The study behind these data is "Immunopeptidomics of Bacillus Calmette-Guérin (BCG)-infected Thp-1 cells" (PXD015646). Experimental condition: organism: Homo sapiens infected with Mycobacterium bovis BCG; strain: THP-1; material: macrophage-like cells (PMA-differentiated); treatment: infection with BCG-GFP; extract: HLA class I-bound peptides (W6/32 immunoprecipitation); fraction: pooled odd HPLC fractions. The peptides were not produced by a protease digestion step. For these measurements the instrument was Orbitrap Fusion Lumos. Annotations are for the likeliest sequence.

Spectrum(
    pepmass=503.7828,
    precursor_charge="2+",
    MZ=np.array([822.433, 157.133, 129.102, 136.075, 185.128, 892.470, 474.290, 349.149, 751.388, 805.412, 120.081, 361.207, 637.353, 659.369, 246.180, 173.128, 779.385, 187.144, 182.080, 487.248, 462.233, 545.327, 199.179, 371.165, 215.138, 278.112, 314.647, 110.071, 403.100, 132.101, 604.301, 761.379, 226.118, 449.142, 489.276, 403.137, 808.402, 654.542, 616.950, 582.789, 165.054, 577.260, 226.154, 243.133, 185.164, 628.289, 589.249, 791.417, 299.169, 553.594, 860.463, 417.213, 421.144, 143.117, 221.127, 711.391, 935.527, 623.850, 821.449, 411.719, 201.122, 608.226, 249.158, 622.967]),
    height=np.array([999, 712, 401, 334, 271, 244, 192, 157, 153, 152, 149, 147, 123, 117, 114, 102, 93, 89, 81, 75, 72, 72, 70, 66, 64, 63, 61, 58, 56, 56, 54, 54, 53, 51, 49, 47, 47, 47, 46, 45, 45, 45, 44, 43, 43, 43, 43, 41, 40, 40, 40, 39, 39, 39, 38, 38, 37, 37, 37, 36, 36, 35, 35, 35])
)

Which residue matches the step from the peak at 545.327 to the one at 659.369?
They sit 114.042 apart, and that matches asparagine (N) (residue mass 114.043).

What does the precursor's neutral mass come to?
Multiplying (m/z − 1.00728) by 2 gives a neutral mass of 1005.551 Da.

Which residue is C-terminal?
V (valine).

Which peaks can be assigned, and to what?
136.08	Y immonium
157.13	a2+
185.13	b2+
246.18	y2+
278.11	internal YN
299.17	internal NAL
349.15	internal YNA
361.21	y3+
411.72	y7++
462.23	b4+
474.29	y4+
545.33	y5+
659.37	y6+
761.38	b7+
805.41	y7-NH3+
822.43	y7+

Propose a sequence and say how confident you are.
ALYNALDKV - 99%

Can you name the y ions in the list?
y2, y3, y4, y5, y6 and y7.

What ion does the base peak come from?
That's y7+ at m/z 822.433, in other words the last 7 residues (YNALDKV), charge 1+.